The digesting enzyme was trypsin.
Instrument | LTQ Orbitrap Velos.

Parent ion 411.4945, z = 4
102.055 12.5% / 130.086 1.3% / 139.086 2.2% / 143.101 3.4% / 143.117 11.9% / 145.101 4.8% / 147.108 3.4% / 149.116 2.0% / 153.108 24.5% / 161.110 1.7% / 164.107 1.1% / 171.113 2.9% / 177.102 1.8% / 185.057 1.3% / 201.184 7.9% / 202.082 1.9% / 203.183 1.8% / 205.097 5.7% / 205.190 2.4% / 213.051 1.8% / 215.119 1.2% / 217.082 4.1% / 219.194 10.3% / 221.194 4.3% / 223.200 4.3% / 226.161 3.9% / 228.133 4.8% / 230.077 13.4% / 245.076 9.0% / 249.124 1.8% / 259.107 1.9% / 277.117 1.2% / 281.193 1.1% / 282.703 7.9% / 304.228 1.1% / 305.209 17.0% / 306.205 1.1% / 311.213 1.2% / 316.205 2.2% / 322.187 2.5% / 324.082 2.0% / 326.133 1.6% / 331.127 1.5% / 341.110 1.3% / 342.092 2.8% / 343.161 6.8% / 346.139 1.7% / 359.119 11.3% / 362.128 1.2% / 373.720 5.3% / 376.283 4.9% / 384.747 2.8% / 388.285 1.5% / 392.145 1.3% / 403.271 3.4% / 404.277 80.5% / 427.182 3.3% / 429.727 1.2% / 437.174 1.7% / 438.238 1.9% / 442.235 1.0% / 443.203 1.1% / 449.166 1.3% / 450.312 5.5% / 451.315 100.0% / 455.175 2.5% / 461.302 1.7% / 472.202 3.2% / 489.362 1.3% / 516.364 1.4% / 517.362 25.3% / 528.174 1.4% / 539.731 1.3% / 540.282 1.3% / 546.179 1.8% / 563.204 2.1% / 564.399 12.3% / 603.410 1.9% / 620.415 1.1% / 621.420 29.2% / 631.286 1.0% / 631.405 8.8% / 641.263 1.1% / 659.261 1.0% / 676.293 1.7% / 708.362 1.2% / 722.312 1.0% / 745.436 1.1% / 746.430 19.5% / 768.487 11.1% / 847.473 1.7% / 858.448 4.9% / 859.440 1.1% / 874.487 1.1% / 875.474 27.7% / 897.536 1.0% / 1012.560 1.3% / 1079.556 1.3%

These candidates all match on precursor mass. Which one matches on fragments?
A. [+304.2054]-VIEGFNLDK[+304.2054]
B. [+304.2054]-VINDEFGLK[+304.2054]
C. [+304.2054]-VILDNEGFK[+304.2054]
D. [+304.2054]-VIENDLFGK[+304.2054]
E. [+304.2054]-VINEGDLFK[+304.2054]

B fits best.

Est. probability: 0.99
Fragment matches:
451.315  y1
226.161  y1++
564.399  y2
282.703  y2++
621.420  y3
311.213  y3++
768.487  y4
384.747  y4++
897.536  y5
1012.560  y6
404.277  b1
517.362  b2
631.405  b3
746.430  b4
875.474  b5
1079.556  b7
858.448  b5-NH3
376.283  a1
489.362  a2
603.410  a3
847.473  a5
143.117  int(GL-CO)
171.113  int(GL)
177.102  int(FG-CO)
202.082  int(ND-CO)
205.097  int(FG)
217.082  int(DE-CO)
228.133  int(IN)
230.077  int(ND)
245.076  int(DE)
249.124  int(EF-CO)
259.107  int(EF-H2O)
277.117  int(EF)
341.110  int(NDE-H2O)
343.161  int(IND)
359.119  int(NDE)
392.145  int(DEF)
449.166  int(DEFG)
472.202  int(INDE)
102.055  Imm-E
305.209  intact tag